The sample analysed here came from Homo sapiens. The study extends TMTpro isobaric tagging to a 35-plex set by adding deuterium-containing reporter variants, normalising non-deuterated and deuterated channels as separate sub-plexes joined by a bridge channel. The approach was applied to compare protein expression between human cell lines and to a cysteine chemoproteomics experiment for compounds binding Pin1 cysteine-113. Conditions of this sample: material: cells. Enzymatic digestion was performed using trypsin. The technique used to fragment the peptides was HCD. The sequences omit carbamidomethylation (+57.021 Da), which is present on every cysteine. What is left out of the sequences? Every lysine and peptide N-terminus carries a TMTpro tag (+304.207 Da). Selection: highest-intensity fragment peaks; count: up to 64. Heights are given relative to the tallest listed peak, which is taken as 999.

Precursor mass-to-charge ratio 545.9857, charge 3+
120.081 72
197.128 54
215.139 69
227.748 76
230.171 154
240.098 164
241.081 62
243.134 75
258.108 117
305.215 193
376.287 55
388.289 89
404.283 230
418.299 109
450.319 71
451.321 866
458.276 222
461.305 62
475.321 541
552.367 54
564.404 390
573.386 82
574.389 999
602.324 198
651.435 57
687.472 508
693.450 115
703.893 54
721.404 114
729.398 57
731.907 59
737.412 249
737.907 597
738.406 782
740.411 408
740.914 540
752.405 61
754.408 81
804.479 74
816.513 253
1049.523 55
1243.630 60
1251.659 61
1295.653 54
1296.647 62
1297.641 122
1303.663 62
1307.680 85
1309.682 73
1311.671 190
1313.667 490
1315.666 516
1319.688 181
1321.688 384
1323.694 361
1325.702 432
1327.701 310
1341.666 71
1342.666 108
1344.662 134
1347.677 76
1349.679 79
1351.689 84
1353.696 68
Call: SLSELESLK, carrying a sodium ion in place of a proton (+21.982 Da) at an undetermined site (doubtful) or LQHEMELK (doubtful)
The evidence is split between these peptides.
Ion assignments, taking the likeliest candidate: 305.215 intact tag; 451.321 y1; 458.276 y5++; 564.404 y2; 651.435 y3; 721.404 b4